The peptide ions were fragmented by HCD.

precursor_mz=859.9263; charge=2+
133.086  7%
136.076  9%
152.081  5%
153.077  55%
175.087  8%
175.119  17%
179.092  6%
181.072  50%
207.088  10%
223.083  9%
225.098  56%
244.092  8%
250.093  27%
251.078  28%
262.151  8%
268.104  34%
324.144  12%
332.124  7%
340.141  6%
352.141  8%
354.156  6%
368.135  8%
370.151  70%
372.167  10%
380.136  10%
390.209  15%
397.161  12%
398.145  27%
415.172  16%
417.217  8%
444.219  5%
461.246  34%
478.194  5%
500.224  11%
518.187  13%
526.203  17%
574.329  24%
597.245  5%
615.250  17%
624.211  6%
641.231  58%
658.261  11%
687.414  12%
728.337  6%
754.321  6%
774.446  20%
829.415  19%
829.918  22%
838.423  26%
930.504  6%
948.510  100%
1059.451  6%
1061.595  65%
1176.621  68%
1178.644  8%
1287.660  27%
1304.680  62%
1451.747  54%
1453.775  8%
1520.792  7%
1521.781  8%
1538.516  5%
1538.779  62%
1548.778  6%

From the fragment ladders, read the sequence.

Neutral mass 1717.838 Da (precursor m/z 859.9263, 2+).

The y-ion series, read from the C-terminus, with a start of 19.018 (water plus a proton):
y1 175.119: +156.101 = R
y2 262.151: +87.032 = S
y3 390.209: +128.058 = Q
y4 461.246: +71.037 = A
y5 574.329: +113.083 = L/I
y6 687.414: +113.085 = L/I
y7 774.446: +87.032 = S
y9 948.510: +174.064 = perhaps S + S
y10 1061.595: +113.085 = L/I
y11 1176.621: +115.026 = D
y12 1304.680: +128.059 = Q
y13 1451.747: +147.067 = F
y14 1538.779: +87.032 = S
From the end of the y ladder to the whole peptide (MH+): 180.07 = H with the terminal +43.01

From a start of one proton (1.007), the b ions read from the N-terminal end:
b1 181.072: +180.065 = H with the terminal +43.01
b2 268.104: +87.032 = S
b3 415.172: +147.068 = F
b5 658.261: +243.089 = perhaps D + Q, or E + N, or G + W (order unknown)

So far the sequence reads [Carbamyl]-HSFQDL{174.064}SLLAQSR, with masses in place of the unread parts. I and L are not distinguished.

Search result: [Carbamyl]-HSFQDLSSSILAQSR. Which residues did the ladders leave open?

174.064 = SS (calculated 174.064)
Its calculated mass is 1717.838 Da, and the precursor gives 1717.838.

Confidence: firm, 99%
Peak labels:
175.12,y1
262.15,y2
390.21,y3
461.25,y4
574.33,y5
687.41,y6
774.45,y7
948.51,y9
1061.60,y10
1176.62,y11
1304.68,y12
1451.75,y13
1538.78,y14
181.07,b1
268.10,b2
415.17,b3
658.26,b5
444.22,y4-NH3
930.50,y9-H2O
1287.66,y12-NH3
250.09,b2-H2O
397.16,b3-H2O
526.20,b4-NH3
641.23,b5-NH3
754.32,b6-NH3
153.08,a1
244.09,internal QD
478.19,internal SFQD